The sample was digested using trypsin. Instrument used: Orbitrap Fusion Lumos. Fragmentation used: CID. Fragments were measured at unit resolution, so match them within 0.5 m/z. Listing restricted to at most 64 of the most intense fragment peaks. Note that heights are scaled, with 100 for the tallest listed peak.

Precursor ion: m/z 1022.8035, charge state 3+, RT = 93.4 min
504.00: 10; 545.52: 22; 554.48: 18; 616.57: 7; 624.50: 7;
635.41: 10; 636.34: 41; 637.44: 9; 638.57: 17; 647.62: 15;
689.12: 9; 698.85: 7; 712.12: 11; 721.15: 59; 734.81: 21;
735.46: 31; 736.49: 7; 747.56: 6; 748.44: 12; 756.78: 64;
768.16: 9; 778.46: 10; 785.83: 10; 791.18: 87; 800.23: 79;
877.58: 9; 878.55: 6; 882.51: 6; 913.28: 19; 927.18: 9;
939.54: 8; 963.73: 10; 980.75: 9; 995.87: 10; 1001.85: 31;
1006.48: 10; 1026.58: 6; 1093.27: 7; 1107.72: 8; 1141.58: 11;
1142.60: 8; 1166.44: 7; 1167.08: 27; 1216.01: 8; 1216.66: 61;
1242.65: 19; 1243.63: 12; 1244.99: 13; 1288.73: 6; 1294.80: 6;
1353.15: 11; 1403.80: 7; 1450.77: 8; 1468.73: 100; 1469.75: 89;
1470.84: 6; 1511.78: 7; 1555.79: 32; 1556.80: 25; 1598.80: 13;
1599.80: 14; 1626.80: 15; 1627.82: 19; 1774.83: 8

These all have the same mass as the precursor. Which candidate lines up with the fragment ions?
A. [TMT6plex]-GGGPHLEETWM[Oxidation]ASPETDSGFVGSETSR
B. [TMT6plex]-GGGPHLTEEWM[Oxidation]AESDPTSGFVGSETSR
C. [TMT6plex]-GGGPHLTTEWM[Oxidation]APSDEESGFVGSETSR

A ([TMT6plex]-GGGPHLEETWM[Oxidation]ASPETDSGFVGSETSR).

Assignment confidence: firm, 99%
Peak assignments: b8²⁺ at 504.00, b9²⁺ at 554.48, b5 at 635.41, y6 at 636.34, y6+i at 637.44, b10²⁺ at 647.62, b11²⁺ at 721.15, y14²⁺ at 734.81, y7 at 735.46, y7+i at 736.49, b6 at 748.44, b12²⁺ at 756.78, y15²⁺ at 778.46, b13-H2O²⁺ at 791.18, b13²⁺ at 800.23, b7 at 877.58, y8 at 882.51, b15²⁺ at 913.28, y9 at 939.54, b16²⁺ at 963.73, y18²⁺ at 980.75, b8 at 1006.48, y10 at 1026.58, b19²⁺ at 1093.27, b9 at 1107.72, y11 at 1141.58, y11+i at 1142.60, b20²⁺ at 1166.44, b21²⁺ at 1216.01, y12 at 1242.65, y12+i at 1243.63, b22²⁺ at 1244.99, y14-H2O at 1450.77, y14 at 1468.73, y14+i at 1469.75, b12 at 1511.78, y15 at 1555.79, y15+i at 1556.80, b13 at 1598.80, b13+i at 1599.80, y16 at 1626.80